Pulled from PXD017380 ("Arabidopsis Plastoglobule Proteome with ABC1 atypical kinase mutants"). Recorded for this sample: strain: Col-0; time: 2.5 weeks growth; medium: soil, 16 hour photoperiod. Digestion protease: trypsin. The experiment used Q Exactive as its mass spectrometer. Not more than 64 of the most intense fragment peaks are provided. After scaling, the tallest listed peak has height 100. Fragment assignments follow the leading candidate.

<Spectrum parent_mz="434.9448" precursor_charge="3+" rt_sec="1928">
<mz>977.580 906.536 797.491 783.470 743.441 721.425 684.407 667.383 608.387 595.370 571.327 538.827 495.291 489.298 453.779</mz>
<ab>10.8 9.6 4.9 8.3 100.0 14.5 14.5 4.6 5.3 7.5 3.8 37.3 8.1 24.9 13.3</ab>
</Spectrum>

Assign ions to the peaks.
721.425: y6; 906.536: y7; 453.779: y7++; 977.580: y8; 489.298: y8++; 538.827: y9++; 595.370: y10++; 797.491: b7

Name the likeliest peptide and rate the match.
* LIVAK(+57.02)NTLVFK (prob. 0.90)